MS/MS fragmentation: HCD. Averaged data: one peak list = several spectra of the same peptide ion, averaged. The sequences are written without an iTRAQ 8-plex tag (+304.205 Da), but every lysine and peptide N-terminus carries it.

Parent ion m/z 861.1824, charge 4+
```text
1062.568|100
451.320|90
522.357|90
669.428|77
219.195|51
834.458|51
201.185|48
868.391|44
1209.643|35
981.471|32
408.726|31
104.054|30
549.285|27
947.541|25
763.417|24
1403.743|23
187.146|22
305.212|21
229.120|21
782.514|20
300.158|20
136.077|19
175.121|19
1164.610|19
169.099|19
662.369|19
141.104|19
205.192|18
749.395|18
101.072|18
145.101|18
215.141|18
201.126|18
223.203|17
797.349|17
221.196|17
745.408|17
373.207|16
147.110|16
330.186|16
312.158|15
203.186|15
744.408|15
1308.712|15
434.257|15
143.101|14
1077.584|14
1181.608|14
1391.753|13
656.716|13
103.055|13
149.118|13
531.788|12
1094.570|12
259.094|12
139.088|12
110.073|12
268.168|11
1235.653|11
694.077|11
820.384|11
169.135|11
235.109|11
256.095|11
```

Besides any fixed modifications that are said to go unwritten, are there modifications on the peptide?
Nope.

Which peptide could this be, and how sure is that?
EDLTALDFVTIDSASTEDMDDALFAK, probability 99%

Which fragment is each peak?
104.054 -> imm M, 187.146 -> int(LT-CO), 201.126 -> int(VT), 215.141 -> int(LT), 229.120 -> int(DL), 300.158 -> int(ALD), 305.212 -> cleaved tag, 434.257 -> b1+, 451.320 -> y1+, 522.357 -> y2+, 549.285 -> b2+, 662.369 -> b3+, 669.428 -> y3+, 745.408 -> b4-H2O+, 763.417 -> b4+, 782.514 -> y4+, 834.458 -> b5+, 947.541 -> b6+, 1062.568 -> b7+, 1209.643 -> b8+, 1308.712 -> b9+, 1391.753 -> b10-H2O+

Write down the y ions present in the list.
y1, y2, y3 and y4.

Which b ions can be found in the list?
b1, b2, b3, b4, b5, b6, b7, b8 and b9.